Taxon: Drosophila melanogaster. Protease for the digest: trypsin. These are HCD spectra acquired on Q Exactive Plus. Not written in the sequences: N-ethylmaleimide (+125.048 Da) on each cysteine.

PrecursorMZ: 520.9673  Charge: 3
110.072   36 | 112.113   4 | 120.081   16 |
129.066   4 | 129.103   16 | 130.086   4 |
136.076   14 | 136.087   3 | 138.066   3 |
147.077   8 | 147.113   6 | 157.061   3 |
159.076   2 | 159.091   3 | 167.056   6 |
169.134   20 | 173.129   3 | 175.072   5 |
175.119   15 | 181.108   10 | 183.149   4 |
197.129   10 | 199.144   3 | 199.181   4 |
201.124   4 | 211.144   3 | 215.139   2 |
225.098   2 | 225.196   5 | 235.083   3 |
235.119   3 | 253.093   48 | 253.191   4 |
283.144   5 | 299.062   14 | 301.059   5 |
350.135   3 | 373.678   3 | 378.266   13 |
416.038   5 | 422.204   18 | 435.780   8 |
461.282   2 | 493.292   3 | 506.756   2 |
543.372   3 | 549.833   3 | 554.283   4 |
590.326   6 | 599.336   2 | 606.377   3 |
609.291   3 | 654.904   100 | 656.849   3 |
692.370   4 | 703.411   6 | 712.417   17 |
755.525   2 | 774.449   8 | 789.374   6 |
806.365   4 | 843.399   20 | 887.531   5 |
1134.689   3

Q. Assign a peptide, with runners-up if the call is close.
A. HDPLLDDVIIVRR
P(correct): 99%

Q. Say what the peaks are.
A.
m/z 110.072: imm. H
m/z 175.119: y_1
m/z 183.149: int(PL-CO)
m/z 211.144: int(PL)
m/z 225.098: a_2
m/z 235.083: b_2-H2O
m/z 253.093: b_2
m/z 378.266: y_6²⁺
m/z 435.780: y_7²⁺
m/z 493.292: y_8²⁺
m/z 543.372: y_4
m/z 549.833: y_9²⁺
m/z 554.283: int(PLLDD)
m/z 606.377: y_10²⁺
m/z 654.904: y_11²⁺
m/z 703.411: y_12-H2O²⁺
m/z 712.417: y_12²⁺
m/z 755.525: y_6
m/z 806.365: b_7

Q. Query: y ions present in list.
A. y1, y4, y6, y7, y8, y9, y10, y11 and y12.

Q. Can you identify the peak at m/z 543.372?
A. The signal at m/z 543.372 corresponds to y_4, namely the last 4 residues (IVRR), charge 1+.

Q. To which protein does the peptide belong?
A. Eukaryotic translation initiation factor 2-alpha kinase (PEK, Q9NIV1), residues 230 to 242.